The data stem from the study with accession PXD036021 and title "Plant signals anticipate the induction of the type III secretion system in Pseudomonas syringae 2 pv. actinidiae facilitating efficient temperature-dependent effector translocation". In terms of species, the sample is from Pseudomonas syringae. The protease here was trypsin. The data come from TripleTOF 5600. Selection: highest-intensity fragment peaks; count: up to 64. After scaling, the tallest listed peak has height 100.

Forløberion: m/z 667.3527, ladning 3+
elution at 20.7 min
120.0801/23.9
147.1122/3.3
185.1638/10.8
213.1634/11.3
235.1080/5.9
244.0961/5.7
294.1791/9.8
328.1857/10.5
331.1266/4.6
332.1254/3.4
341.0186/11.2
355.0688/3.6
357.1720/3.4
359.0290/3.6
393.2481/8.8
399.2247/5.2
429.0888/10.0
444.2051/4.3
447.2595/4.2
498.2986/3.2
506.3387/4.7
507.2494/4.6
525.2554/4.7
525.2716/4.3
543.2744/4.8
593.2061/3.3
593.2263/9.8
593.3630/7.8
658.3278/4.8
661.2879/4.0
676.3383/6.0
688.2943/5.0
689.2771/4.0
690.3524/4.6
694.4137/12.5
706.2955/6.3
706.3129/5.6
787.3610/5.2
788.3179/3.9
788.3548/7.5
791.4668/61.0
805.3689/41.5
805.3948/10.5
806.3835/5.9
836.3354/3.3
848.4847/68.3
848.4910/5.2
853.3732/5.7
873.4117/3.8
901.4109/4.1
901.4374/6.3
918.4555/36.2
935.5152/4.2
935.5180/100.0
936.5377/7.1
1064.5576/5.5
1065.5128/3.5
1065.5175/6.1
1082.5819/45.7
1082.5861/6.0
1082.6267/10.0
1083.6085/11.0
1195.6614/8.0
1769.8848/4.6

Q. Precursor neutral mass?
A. In daltons, 1999.036, from (m/z − 1.00728) × 3.

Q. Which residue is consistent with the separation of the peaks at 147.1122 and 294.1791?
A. The two peaks differ by 147.0669; this matches phenylalanine (F), residue mass 147.0684.

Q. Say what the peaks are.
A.
imm F	120.0801
y1	147.1122
a2	185.1638
internal-FS	235.1080
y2	294.1791
b3	328.1857
internal-SNE	331.1266
y3	393.2481
internal-PTSL	399.2247
internal-SNEL	444.2051
internal-SLVF	447.2595
y4	506.3387
y5	593.3630
y6	694.4137
b7-H2O	787.3610
y7	791.4668
b7	805.3689
y8	848.4847
b8-NH3	901.4374
b8	918.4555
y9	935.5180
b9	1065.5175
y10	1082.5861
y11	1195.6614
y16-H2O	1769.8848

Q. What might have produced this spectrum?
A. VIDFSNELFSGPTSLVFK 99%

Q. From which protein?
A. Amino acid ABC transporter substrate-binding protein, PAAT family (SAMN05444505_101202, A0AB37ZDY2), residues 102 to 119 (other genes whose proteins hold it: 7).

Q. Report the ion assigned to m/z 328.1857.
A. m/z 328.1857 represents b3, namely the first 3 residues (VID), charge 1+.

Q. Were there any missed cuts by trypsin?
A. No missed sites.